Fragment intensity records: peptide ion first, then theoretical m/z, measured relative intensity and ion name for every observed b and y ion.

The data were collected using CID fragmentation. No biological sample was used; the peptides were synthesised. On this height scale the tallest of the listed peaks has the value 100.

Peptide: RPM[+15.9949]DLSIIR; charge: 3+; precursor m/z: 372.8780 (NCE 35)
(829.42 1) [b7];
(716.43 11) [y6];
(716.34 11) [b6];
(629.31 13) [b5];
(601.40 2) [y5];
(516.22 33) [b4];
(488.32 100) [y4];
(480.76 2) [y8²⁺];
(471.76 4) [b8²⁺];
(432.24 50) [y7²⁺];
(415.22 13) [b7²⁺];
(401.29 34) [y3];
(401.20 34) [b3];
(358.72 47) [y6²⁺];
(358.67 47) [b6²⁺];
(315.16 97) [b5²⁺];
(301.21 70) [y5²⁺];
(288.20 30) [y2];
(258.62 4) [b4²⁺];
(254.16 22) [b2];
(244.66 23) [y4²⁺];
(201.15 18) [y3²⁺];
(201.10 18) [b3²⁺];
(175.12 7) [y1];
(144.61 1) [y2²⁺]

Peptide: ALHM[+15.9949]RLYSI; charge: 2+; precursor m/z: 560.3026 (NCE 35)
(988.50 1) [b8];
(935.48 5) [y7];
(901.47 13) [b7];
(798.42 13) [y6];
(738.41 14) [b6];
(651.38 5) [y5];
(625.32 2) [b5];
(524.78 5) [y8²⁺];
(495.28 28) [y4];
(494.76 54) [b8²⁺];
(469.22 2) [b4];
(468.24 100) [y7²⁺];
(451.24 54) [b7²⁺];
(382.20 5) [y3];
(369.71 9) [b6²⁺];
(322.19 8) [b3];
(313.17 1) [b5²⁺];
(235.12 1) [b4²⁺];
(219.13 7) [y2];
(185.13 1) [b2]

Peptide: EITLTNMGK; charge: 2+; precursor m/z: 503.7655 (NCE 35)
(877.48 1) [y8];
(860.42 1) [b8];
(803.40 1) [b7];
(764.40 43) [y7];
(672.36 1) [b6];
(663.35 21) [y6];
(558.31 1) [b5];
(550.27 100) [y5];
(457.27 4) [b4];
(449.22 40) [y4];
(439.24 46) [y8²⁺];
(382.70 44) [y7²⁺];
(344.18 2) [b3];
(335.17 8) [y3];
(332.18 1) [y6²⁺];
(243.13 10) [b2];
(225.11 5) [y4²⁺];
(204.13 8) [y2];
(147.11 1) [y1]

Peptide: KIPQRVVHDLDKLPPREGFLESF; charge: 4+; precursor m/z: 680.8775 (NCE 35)
(1762.90 1) [y15];
(1647.87 1) [y14];
(1542.91 1) [b13];
(1429.83 1) [b12];
(1419.76 1) [y12];
(1301.73 1) [b11];
(1291.67 1) [y11];
(1278.21 1) [b22²⁺];
(1240.16 1) [y21²⁺];
(1234.69 1) [b21²⁺];
(1191.63 1) [y20²⁺];
(1186.71 1) [b10];
(1178.58 9) [y10];
(1127.60 1) [y19²⁺];
(1081.53 3) [y9];
(1073.62 1) [b9];
(1049.55 3) [y18²⁺];
(1011.58 1) [b17²⁺];
(1000.02 1) [y17²⁺];
(984.48 1) [y8];
(958.59 2) [b8];
(950.48 3) [y16²⁺];
(869.01 3) [b15²⁺];
(864.80 33) [y22³⁺];
(852.47 50) [b22³⁺];
(827.11 100) [y21³⁺];
(821.54 9) [b7];
(820.49 2) [b14²⁺];
(794.76 2) [y20³⁺];
(771.96 34) [b13²⁺];
(767.90 4) [y13²⁺];
(722.47 1) [b6];
(715.42 12) [b12²⁺];
(710.39 2) [y12²⁺];
(700.04 4) [y18³⁺];
(693.73 1) [b18³⁺];
(674.73 1) [b17³⁺];
(651.37 21) [b11²⁺];
(646.34 6) [y11²⁺];
(642.31 13) [y5];
(631.71 10) [b16³⁺];
(623.40 2) [b5];
(593.86 5) [b10²⁺];
(589.80 26) [y10²⁺];
(588.31 1) [y15³⁺];
(579.68 2) [b15³⁺];
(547.33 5) [b14³⁺];
(541.27 2) [y9²⁺];
(537.31 4) [b9²⁺];
(514.98 9) [b13³⁺];
(512.27 1) [y13³⁺];
(495.24 1) [y4];
(477.28 1) [b12³⁺];
(467.30 1) [b4];
(434.58 1) [b11³⁺];
(411.27 1) [b7²⁺];
(396.24 1) [b10³⁺];
(382.16 1) [y3];
(361.74 1) [b6²⁺];
(339.24 1) [b3];
(320.20 1) [b8³⁺];
(312.20 1) [b5²⁺];
(274.52 1) [b7³⁺];
(253.12 9) [y2];
(242.19 2) [b2];
(241.49 1) [b6³⁺];
(234.15 1) [b4²⁺];
(208.47 1) [b5³⁺]

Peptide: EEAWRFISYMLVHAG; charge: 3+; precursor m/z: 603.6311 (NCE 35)
(1525.75 1) [b12];
(1313.60 1) [b10];
(1182.56 1) [b9];
(1137.58 1) [y10];
(1019.49 2) [b8];
(990.51 3) [y9];
(932.46 3) [b7];
(877.42 100) [y8];
(867.43 1) [b14²⁺];
(840.42 2) [y14²⁺];
(831.91 16) [b13²⁺];
(819.38 2) [b6];
(790.39 36) [y7];
(775.90 41) [y13²⁺];
(763.38 3) [b12²⁺];
(740.38 19) [y12²⁺];
(713.84 16) [b11²⁺];
(672.31 2) [b5];
(657.30 10) [b10²⁺];
(647.34 30) [y11²⁺];
(627.33 70) [y6];
(591.78 35) [b9²⁺];
(569.29 5) [y10²⁺];
(516.21 2) [b4];
(510.25 10) [b8²⁺];
(496.29 83) [y5];
(466.73 12) [b7²⁺];
(410.19 3) [b6²⁺];
(395.70 16) [y7²⁺];
(383.20 58) [y4];
(336.66 1) [b5²⁺];
(330.13 2) [b3];
(314.17 9) [y6²⁺];
(284.14 18) [y3];
(259.09 4) [b2];
(248.65 2) [y5²⁺];
(192.11 1) [y4²⁺]

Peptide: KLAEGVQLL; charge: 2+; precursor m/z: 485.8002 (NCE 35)
(842.50 1) [y8];
(839.50 80) [b8];
(729.41 6) [y7];
(726.41 83) [b7];
(658.38 16) [y6];
(598.36 68) [b6];
(529.33 8) [y5];
(499.29 2) [b5];
(472.31 2) [y4];
(442.27 18) [b4];
(420.25 100) [b8²⁺];
(373.24 46) [y3];
(363.71 15) [b7²⁺];
(313.22 13) [b3];
(299.68 1) [b6²⁺];
(245.19 41) [y2];
(242.19 8) [b2]

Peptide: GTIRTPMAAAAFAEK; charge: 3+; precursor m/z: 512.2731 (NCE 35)
(1107.55 1) [y11];
(1041.55 1) [b11];
(909.45 2) [y9];
(899.48 10) [b9];
(828.44 21) [b8];
(778.41 29) [y8];
(757.40 22) [b7];
(739.40 8) [y14²⁺];
(707.37 39) [y7];
(694.85 25) [b14²⁺];
(688.87 29) [y13²⁺];
(636.34 84) [y6];
(632.33 15) [y12²⁺];
(630.33 11) [b13²⁺];
(626.36 4) [b6];
(594.81 11) [b12²⁺];
(565.30 68) [y5];
(554.28 2) [y11²⁺];
(529.31 2) [b5];
(521.28 20) [b11²⁺];
(503.75 17) [y10²⁺];
(494.26 100) [y4];
(485.76 89) [b10²⁺];
(455.23 11) [y9²⁺];
(450.24 93) [b9²⁺];
(428.26 5) [b4];
(414.72 38) [b8²⁺];
(389.71 27) [y8²⁺];
(379.20 28) [b7²⁺];
(354.19 29) [y7²⁺];
(347.19 6) [y3];
(318.67 7) [y6²⁺];
(313.68 4) [b6²⁺];
(283.15 1) [y5²⁺];
(276.16 3) [y2];
(272.16 1) [b3];
(265.16 2) [b5²⁺];
(247.63 1) [y4²⁺];
(174.10 1) [y3²⁺];
(159.08 3) [b2];
(147.11 1) [y1]

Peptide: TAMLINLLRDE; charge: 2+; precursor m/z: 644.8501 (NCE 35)
(1187.65 1) [y10];
(1141.64 12) [b10];
(1116.61 10) [y9];
(1026.61 100) [b9];
(985.57 18) [y8];
(872.48 38) [y7];
(870.51 45) [b8];
(759.40 61) [y6];
(757.43 25) [b7];
(644.34 1) [b6];
(571.32 69) [b10²⁺];
(558.81 28) [y9²⁺];
(532.27 42) [y4];
(530.30 25) [b5];
(513.81 41) [b9²⁺];
(493.29 3) [y8²⁺];
(419.19 87) [y3];
(417.22 19) [b4];
(380.20 1) [y6²⁺];
(323.18 1) [y5²⁺];
(304.13 12) [b3];
(263.09 36) [y2]

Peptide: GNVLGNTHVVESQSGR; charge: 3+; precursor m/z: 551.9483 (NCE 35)
(1120.57 1) [b11];
(998.50 1) [y9];
(991.53 1) [b10];
(892.46 1) [b9];
(861.44 1) [y8];
(793.40 1) [b8];
(762.37 2) [y7];
(741.89 13) [y14²⁺];
(740.36 1) [b15²⁺];
(711.85 2) [b14²⁺];
(692.35 100) [y13²⁺];
(668.34 3) [b13²⁺];
(663.31 7) [y6];
(656.34 1) [b7];
(635.81 92) [y12²⁺];
(607.30 6) [y11²⁺];
(604.31 1) [b12²⁺];
(560.79 1) [b11²⁺];
(534.26 6) [y5];
(499.75 2) [y9²⁺];
(496.27 5) [b10²⁺];
(447.23 1) [y4];
(446.74 1) [b9²⁺];
(441.25 1) [b5];
(431.22 1) [y8²⁺];
(397.20 1) [b8²⁺];
(384.22 11) [b4];
(381.69 1) [y7²⁺];
(332.16 1) [y6²⁺];
(319.17 3) [y3];
(271.14 16) [b3];
(267.64 1) [y5²⁺];
(232.14 1) [y2];
(224.12 1) [y4²⁺];
(175.12 1) [y1];
(172.07 6) [b2]